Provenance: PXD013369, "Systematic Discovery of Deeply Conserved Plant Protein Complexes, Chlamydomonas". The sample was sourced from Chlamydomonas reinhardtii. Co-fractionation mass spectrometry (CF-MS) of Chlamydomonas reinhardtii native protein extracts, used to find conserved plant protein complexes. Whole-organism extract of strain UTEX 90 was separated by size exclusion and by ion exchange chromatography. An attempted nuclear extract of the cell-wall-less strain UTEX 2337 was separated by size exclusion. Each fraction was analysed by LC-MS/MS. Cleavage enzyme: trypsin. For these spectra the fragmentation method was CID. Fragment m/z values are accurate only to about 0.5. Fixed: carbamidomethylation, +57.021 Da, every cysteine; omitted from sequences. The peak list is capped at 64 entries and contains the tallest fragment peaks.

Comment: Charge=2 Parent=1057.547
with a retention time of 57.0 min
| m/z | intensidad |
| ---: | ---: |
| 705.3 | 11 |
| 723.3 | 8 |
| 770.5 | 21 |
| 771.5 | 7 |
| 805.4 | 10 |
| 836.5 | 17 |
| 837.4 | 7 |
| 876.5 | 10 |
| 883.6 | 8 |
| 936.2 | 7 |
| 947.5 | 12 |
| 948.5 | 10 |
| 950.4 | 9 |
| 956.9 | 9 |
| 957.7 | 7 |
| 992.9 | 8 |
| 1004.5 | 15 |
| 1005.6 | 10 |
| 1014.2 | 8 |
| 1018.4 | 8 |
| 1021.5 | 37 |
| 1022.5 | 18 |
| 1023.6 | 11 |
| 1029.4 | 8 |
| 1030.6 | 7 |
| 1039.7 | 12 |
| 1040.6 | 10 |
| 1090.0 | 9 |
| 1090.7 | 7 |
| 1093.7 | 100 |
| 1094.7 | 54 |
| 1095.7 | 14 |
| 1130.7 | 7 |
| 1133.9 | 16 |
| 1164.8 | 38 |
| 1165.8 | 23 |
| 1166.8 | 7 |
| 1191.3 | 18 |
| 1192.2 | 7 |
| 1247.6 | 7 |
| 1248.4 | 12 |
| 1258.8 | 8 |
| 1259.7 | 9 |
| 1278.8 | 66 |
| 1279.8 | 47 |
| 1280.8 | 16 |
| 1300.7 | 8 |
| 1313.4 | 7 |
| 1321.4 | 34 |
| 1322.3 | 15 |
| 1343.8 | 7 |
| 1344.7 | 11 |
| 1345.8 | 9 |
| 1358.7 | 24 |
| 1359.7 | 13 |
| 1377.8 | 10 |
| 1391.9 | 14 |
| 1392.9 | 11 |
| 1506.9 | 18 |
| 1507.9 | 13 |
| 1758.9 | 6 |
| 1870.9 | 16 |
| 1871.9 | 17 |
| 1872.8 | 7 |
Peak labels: {"b6-H2O": 705.3, "b6": 723.3, "y8": 770.5, "y8 13C": 771.5, "b7": 836.5, "b7 13C": 837.4, "y9": 883.6, "b8": 950.4, "b9-NH3": 1004.5, "b9-NH3 13C": 1005.6, "b9": 1021.5, "b9 13C": 1022.5, "a10": 1090.7, "y11": 1093.7, "y11 13C": 1094.7, "y12": 1164.8, "y12 13C": 1165.8, "y13": 1278.8, "y13 13C": 1279.8, "b12": 1344.7, "b12 13C": 1345.8, "y14": 1391.9, "y14 13C": 1392.9, "y15": 1506.9, "y15 13C": 1507.9, "b18": 1870.9, "b18 13C": 1871.9}
Sequence: FEEAMDINAPLLGDVAALPK
Probability: 0.90
PTMs: none | Molecular formula: C95H152N22O30S | Calculated mass: 2113.0765 Da | Protein: RanBD1 domain-containing protein (CHLRE_09g394450v5, A0A2K3DD98) | Observed mass: 2113.079 Da | Residues the ladder does not order: F1-M5, P10-L11, G13-L18, P19-K20